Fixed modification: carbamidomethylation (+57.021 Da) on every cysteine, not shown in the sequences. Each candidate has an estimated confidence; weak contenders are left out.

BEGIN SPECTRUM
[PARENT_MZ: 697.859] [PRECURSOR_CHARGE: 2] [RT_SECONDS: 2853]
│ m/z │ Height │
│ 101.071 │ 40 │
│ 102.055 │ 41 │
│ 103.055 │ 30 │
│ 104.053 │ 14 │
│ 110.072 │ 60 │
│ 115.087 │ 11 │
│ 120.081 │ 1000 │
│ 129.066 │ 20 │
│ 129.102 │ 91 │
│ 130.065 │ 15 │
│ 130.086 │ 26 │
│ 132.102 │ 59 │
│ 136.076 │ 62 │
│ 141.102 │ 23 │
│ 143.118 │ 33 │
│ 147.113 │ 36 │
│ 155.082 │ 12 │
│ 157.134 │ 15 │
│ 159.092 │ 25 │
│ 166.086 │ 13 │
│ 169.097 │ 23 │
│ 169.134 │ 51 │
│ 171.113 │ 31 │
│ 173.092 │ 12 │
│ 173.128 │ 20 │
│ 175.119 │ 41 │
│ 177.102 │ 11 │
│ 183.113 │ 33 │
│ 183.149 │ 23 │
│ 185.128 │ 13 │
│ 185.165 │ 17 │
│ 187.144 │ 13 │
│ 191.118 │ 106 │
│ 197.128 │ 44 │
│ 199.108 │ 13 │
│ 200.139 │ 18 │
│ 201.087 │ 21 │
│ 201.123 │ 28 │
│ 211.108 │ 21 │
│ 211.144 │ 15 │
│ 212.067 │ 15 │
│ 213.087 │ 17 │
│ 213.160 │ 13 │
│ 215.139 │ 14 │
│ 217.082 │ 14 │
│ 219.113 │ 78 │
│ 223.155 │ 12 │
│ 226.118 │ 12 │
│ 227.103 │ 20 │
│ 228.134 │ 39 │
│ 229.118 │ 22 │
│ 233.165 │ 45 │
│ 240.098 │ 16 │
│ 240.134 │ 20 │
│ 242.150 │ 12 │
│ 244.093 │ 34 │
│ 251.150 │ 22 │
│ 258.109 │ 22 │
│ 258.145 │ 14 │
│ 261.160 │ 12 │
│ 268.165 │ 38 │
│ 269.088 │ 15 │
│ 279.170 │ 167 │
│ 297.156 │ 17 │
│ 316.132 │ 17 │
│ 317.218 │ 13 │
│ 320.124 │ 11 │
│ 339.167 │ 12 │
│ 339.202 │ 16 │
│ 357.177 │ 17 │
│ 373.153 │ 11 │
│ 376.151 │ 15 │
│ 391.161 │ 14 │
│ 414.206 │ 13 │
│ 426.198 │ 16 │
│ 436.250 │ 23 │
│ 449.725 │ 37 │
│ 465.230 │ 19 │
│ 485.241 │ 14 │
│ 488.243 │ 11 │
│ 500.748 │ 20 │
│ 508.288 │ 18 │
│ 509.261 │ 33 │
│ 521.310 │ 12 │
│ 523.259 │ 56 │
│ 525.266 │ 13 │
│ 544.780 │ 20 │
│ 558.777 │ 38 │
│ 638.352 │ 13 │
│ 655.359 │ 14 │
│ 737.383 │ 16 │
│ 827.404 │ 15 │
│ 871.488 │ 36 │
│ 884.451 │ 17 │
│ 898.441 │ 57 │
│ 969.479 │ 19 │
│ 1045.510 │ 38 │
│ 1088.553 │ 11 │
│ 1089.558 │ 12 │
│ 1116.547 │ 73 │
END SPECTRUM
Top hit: KEHLFGDAFAFI [0.99]
Share of listed intensity explained: 55%; Bond coverage: 8 of 11; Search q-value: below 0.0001; Protein match: NAD(P)H-flavin reductase (fre, B6EPB0); Location: 225-236; Taxon: Aliivibrio salmonicida; Neutral mass: 1393.703 Da
Marked peaks: 102.055 (immonium E) | 110.072 (immonium H) | 120.081 (immonium F) | 132.102 (y1) | 191.118 (internal-AF-CO) | 219.113 (internal-AF) | 223.155 (internal-HL-CO) | 240.134 (b2-H2O) | 244.093 (internal-GDA) | 251.150 (internal-HL) | 258.145 (b2) | 261.160 (y2-H2O) | 279.170 (y2) | 320.124 (internal-FGD) | 391.161 (internal-FGDA) | 414.206 (b7++) | 449.725 (b8++) | 508.288 (b4) | 523.259 (b9++) | 558.777 (b10++) | 655.359 (b5) | 827.404 (b7) | 898.441 (b8) | 1045.510 (b9) | 1088.553 (a10) | 1089.558 (a10 isotope) | 1116.547 (b10)

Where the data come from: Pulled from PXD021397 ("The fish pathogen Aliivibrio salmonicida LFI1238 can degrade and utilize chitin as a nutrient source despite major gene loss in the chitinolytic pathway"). Sample from Aliivibrio salmonicida LFI1238. The sample: strain: LFI1238; medium: minimal medium with 1% beta-chitin as sole carbon source; time: mid-exponential phase. Digestion was done with trypsin. Recorded with HCD fragmentation (instrument: Q Exactive).